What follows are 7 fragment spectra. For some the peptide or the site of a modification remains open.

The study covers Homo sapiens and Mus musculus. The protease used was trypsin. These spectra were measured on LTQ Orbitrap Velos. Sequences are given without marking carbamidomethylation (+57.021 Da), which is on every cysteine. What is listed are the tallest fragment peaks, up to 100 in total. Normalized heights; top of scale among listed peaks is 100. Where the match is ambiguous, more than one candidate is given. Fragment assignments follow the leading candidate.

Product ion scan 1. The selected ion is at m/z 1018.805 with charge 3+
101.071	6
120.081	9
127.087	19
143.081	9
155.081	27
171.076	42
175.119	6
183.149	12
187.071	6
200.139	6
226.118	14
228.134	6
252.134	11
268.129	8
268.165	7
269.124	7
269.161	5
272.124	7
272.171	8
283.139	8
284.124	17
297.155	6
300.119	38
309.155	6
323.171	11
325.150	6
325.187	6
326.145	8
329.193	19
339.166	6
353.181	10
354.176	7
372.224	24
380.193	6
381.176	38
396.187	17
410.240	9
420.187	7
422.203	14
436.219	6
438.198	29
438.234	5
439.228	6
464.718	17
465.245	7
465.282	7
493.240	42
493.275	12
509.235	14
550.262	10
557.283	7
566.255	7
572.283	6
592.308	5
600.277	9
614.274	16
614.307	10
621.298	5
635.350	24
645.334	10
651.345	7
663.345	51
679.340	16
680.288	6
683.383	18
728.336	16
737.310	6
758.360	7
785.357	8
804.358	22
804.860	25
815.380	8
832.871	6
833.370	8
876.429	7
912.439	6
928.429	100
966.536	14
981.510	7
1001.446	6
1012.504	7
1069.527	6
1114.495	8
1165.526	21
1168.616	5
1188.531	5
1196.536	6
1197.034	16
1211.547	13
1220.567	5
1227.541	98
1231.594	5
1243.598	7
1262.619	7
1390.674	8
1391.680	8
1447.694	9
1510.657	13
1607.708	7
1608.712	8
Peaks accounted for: immonium Q = 101.071, immonium F = 120.081, y1 = 175.119, internal PGP = 252.134, internal GPP(ox) = 268.129, b3 = 268.165, y2 = 272.171, internal GPQ = 283.139, internal PGE = 284.124, internal GEP(ox) = 300.119, internal GPPG = 309.155, internal GPP(ox)G = 325.150, b4 = 325.187, y3 = 329.193, internal PP(ox)GA = 339.166, internal QGPP = 380.193, internal PPGE = 381.176, internal P(ox)GPQ = 396.187, internal PGPP(ox)G = 422.203, y10(2+) = 464.718, internal PGPP(ox)GA = 493.240, internal PP(ox)GAP(ox)G = 509.235, y5 = 557.283, b7 = 592.308, internal P(ox)GPQGF = 600.277, y13(2+) = 614.274, y6 = 614.307, a8 = 635.350, b8-H2O = 645.334, b8 = 663.345, y8 = 758.360, y17(2+) = 804.358, y17(2+) iso1 = 804.860, y9 = 815.380, y18(2+) = 832.871, y18(2+) iso1 = 833.370, y10 = 928.429, y12 = 1114.495, y25(2+) = 1196.536, y25(2+) iso1 = 1197.034, y13 = 1227.541, b14 = 1262.619, b15 = 1390.674, b15 iso1 = 1391.680, b16 = 1447.694, y16 = 1510.657, y17 = 1607.708, y17 iso1 = 1608.712
Top candidate: GLPGPP(ox)GAP(ox)GPQGFQGPPGEP(ox)GEP(ox)GGSGPMGPR
Est. probability: 0.35
Runners-up: GLP(ox)GPPGAP(ox)GPQGFQGPPGEP(ox)GEP(ox)GGSGPMGPR - 0.30; GLPGP(ox)PGAP(ox)GPQGFQGPPGEP(ox)GEP(ox)GGSGPMGPR - 0.10; something else - 0.25

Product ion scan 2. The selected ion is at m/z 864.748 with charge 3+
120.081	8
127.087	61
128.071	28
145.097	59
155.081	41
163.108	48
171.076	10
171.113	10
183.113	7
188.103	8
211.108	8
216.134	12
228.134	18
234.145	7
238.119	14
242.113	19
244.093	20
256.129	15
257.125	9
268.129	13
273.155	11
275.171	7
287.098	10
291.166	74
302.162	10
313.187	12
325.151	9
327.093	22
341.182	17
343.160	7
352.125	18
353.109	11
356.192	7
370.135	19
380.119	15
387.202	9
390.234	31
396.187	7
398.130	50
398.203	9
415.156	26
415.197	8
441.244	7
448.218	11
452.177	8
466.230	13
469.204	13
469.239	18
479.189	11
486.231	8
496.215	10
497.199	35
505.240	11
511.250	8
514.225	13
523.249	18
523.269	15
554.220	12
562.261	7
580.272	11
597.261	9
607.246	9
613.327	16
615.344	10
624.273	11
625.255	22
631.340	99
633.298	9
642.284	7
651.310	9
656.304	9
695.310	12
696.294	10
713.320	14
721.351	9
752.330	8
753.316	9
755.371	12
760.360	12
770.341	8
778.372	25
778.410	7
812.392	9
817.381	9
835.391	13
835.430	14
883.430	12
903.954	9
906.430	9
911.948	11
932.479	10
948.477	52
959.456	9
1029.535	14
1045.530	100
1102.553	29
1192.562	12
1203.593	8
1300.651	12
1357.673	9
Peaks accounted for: -
Top candidate: no reliable match

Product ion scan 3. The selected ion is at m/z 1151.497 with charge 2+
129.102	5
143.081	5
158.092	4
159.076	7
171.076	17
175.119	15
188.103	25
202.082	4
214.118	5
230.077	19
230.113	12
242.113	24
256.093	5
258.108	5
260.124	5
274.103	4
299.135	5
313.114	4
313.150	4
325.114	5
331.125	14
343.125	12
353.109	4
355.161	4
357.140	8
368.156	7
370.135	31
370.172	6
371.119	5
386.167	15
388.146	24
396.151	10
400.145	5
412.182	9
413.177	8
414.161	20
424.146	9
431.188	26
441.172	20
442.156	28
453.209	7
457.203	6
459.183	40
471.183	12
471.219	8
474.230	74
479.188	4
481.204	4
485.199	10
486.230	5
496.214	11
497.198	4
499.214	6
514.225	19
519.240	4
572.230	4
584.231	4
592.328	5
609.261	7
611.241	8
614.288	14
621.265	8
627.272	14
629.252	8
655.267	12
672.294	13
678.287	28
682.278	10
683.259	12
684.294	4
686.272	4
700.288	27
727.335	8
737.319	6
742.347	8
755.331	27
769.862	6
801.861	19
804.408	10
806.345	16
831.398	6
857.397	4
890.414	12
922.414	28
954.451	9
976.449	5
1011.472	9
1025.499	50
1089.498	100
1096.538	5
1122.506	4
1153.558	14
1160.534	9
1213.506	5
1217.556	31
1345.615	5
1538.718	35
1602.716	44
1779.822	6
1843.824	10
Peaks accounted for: y1-NH3 = 158.092, y1 = 175.119, a3 = 230.113, internal GDT-H2O = 256.093, b3 = 258.108, internal GDT = 274.103, internal GDTG = 331.125, y4-NH3 = 457.203, y4 = 474.230, b6-H2O = 497.198, b7 = 572.230, y6-CH4SO = 614.288, y5 = 621.265, b8-H2O = 655.267, y6 = 678.287, y7-CH4SO = 742.347, y7 = 806.345, y9 = 976.449, y10-CH4SO = 1025.499, y10 = 1089.498, b14 = 1213.506
Top candidate: GSP(ox)GP(ox)SGTP(ox)GDTGPP(ox)GLQGM(ox)P(ox)GER
Est. probability: 0.25
Runners-up: GSP(ox)GPSGTP(ox)GDTGP(ox)P(ox)GLQGM(ox)P(ox)GER - 0.10; something else - 0.65

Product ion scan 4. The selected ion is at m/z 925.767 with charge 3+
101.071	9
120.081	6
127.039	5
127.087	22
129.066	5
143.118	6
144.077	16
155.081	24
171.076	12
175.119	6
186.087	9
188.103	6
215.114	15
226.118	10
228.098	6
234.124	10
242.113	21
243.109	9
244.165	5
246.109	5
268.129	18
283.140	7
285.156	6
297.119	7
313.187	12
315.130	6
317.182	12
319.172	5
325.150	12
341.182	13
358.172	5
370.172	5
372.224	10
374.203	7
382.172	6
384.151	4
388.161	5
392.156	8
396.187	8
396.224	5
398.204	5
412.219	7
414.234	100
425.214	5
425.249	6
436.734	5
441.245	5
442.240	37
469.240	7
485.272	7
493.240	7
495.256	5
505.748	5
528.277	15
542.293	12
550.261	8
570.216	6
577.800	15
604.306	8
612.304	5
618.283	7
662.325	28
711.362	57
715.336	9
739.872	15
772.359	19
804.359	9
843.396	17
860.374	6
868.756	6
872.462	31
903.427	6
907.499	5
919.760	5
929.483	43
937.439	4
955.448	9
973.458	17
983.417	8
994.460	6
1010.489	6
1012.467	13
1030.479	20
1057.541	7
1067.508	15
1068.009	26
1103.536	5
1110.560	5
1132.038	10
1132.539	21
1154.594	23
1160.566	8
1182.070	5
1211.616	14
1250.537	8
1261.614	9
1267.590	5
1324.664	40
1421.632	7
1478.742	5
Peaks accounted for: -
Top candidate: unidentified

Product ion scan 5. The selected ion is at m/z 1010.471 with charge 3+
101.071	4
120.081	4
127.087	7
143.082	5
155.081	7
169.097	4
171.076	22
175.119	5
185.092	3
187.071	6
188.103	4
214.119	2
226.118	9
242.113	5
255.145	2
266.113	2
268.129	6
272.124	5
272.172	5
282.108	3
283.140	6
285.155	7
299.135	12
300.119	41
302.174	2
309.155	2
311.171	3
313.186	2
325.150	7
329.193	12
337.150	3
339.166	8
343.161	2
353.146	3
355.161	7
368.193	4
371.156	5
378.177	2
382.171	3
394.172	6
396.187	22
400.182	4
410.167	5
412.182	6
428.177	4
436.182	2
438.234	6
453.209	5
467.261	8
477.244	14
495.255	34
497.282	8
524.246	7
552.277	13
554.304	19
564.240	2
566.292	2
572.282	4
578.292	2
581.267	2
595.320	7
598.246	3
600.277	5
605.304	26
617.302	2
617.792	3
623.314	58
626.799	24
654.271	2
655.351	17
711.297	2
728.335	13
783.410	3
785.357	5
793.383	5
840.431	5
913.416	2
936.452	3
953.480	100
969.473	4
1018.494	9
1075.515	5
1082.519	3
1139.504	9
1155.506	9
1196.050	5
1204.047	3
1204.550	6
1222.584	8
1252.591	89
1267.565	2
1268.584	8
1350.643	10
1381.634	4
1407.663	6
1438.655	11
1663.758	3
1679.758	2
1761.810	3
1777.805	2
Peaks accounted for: immonium Q = 101.071, immonium F = 120.081, a2 = 127.087, internal P(ox)G-CO = 143.082, b2 = 155.081, internal PA = 169.097, internal P(ox)G = 171.076, y1 = 175.119, internal AP(ox) = 185.092, internal GE = 187.071, internal PQ = 226.118, internal P(ox)GA = 242.113, y2-NH3 = 255.145, b3 = 268.129, y2 = 272.172, internal GEP(ox)-H2O = 282.108, internal GPQ = 283.140, internal GAVG = 285.155, internal QGP(ox) = 299.135, internal GEP(ox) = 300.119, b4 = 325.150, y3 = 329.193, internal PP(ox)GA = 339.166, a5 = 368.193, internal P(ox)AGE = 371.156, b5-H2O = 378.177, b5 = 396.187, internal P(ox)GQT = 400.182, internal EP(ox)GQ = 428.177, internal PP(ox)GAV = 438.234, internal P(ox)GPQG = 453.209, a6 = 467.261, y10(2+) = 477.244, b6 = 495.255, y5 = 497.282, b7 = 552.277, y6 = 554.304, a8 = 595.320, internal P(ox)GEP(ox)GQ = 598.246, internal P(ox)GPQGF = 600.277, b8-H2O = 605.304, y13-H2O(2+) = 617.792, b8 = 623.314, y13(2+) = 626.799, y7 = 655.351, y8 = 783.410, b10 = 793.383, y9 = 840.431, y10-NH3 = 936.452, y10 = 953.480, b12 = 1018.494, b13 = 1075.515, y11 = 1082.519, y25(2+) = 1204.047, y25(2+) iso1 = 1204.550, b14 = 1222.584, y13 = 1252.591, b15 = 1350.643, y14 = 1381.634, b16 = 1407.663, y15 = 1438.655, y18 = 1679.758, b20 = 1777.805
Top candidate: GPP(ox)GAVGAP(ox)GPQGFQGP(ox)AGEP(ox)GEP(ox)GQTGPAGPR
Est. probability: 0.65
Runners-up: GP(ox)PGAVGAP(ox)GPQGFQGP(ox)AGEP(ox)GEP(ox)GQTGPAGPR - 0.05; something else - 0.30

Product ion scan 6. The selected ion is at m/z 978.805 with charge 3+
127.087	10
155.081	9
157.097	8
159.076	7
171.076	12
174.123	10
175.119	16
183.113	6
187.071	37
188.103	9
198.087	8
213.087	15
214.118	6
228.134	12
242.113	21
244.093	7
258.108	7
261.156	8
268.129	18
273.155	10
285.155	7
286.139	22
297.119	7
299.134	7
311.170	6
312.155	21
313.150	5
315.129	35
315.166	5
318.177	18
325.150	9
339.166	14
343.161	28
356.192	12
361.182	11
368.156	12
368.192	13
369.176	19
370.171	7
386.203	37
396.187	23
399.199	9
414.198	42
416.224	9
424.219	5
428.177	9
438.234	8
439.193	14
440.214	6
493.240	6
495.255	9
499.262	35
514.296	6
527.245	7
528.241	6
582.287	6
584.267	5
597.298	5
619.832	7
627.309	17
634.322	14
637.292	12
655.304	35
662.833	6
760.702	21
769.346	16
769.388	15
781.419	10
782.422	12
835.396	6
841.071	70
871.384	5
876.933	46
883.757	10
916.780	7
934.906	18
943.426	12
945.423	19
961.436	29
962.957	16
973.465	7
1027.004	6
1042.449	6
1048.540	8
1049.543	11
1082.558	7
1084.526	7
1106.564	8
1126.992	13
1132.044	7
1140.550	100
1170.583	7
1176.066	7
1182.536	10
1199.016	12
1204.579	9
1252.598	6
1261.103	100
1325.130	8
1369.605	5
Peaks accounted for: internal GP-CO = 127.087, internal GP = 155.081, internal VG = 157.097, a2 = 159.076, internal P(ox)G = 171.076, y1 = 175.119, b2 = 187.071, internal VGA = 228.134, internal GAP(ox) = 242.113, b3-H2O = 268.129, y6-NH3(2+) = 285.155, b3 = 286.139, internal GAP(ox)G = 299.134, internal AP(ox)GA = 313.150, a4 = 315.166, b4-H2O = 325.150, b4 = 343.161, internal P(ox)GGK = 356.192, internal PP(ox)GT = 369.176, a5 = 386.203, b5-H2O = 396.187, y4-NH3 = 399.199, b5 = 414.198, y4 = 416.224, internal PP(ox)GTA = 440.214, b6 = 527.245, internal P(ox)GGKGD = 528.241, b7 = 584.267, y13(2+) = 619.832, a8 = 627.309, b8-H2O = 637.292, b8 = 655.304, y16(2+) = 769.388, y19(2+) = 876.933, y30(3+) = 883.757, y31(3+) = 916.780, y21(2+) = 962.957, y22(2+) = 1027.004, y12 = 1082.558, y25-NH3(2+) = 1132.044, y25(2+) = 1140.550, y26(2+) = 1176.066, b14 = 1182.536, y27(2+) = 1204.579, y28-NH3(2+) = 1252.598, y28(2+) = 1261.103, y30(2+) = 1325.130
Top candidate: GEVGAP(ox)GAP(ox)GGKGDSGAP(ox)GERGPP(ox)GTAGIP(ox)GAR
Est. probability: 0.35
Runners-up: something else - 0.65

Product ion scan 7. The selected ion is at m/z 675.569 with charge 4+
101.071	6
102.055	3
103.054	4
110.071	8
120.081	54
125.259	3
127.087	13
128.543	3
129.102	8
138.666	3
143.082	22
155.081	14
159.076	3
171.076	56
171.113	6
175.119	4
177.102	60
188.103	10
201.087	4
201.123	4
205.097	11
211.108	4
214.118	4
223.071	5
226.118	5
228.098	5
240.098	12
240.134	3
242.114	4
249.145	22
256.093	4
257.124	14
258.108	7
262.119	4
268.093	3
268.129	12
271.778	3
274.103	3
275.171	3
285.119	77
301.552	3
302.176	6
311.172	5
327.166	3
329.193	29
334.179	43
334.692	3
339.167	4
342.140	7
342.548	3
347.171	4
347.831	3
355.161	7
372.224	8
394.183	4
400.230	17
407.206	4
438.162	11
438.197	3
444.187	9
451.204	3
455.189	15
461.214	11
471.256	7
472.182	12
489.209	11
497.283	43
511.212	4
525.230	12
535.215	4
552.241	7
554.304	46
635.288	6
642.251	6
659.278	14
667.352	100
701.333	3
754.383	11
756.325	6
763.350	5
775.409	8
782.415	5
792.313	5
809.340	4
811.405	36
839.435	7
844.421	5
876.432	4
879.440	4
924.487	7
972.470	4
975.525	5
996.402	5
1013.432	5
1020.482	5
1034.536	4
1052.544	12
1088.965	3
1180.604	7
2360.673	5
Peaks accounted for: immonium Q = 101.071, immonium H = 110.071, immonium F = 120.081, internal GP-CO = 127.087, internal AA = 143.082, internal GP = 155.081, internal P(ox)G = 171.076, internal IG = 171.113, y1 = 175.119, a2 = 177.102, internal SP(ox) = 201.087, b2 = 205.097, internal PP(ox) = 211.108, internal GPA = 226.118, internal NP(ox) = 228.098, internal P(ox)GS-H2O = 240.098, internal P(ox)GA = 242.114, y5(2+) = 249.145, internal QGA = 257.124, internal P(ox)GS = 258.108, internal P(ox)GP = 268.129, internal P(ox)GN = 285.119, y3 = 329.193, y7(2+) = 334.179, internal P(ox)GPA = 339.167, internal GNP(ox)G = 342.140, internal PP(ox)GS = 355.161, internal AGHQ = 394.183, y4 = 400.230, internal P(ox)GPP(ox)G = 438.197, internal P(ox)GNP(ox)G = 455.189, a5 = 461.214, b5-NH3 = 472.182, b5 = 489.209, y5 = 497.283, internal P(ox)GPP(ox)GS = 525.230, internal P(ox)GNP(ox)GP = 552.241, y6 = 554.304, b7-NH3 = 642.251, b7 = 659.278, y7 = 667.352, y8 = 754.383, b8 = 756.325, y9 = 811.405, y10 = 924.487, y22(2+) = 972.470, b11-NH3 = 996.402, b11 = 1013.432, y12-H2O = 1034.536, y12 = 1052.544, y13 = 1180.604
Top candidate: GFP(ox)GNP(ox)GPP(ox)GSP(ox)GAAGHQGAIGSP(ox)GPAGPR
Est. probability: 0.70
Runners-up: something else - 0.30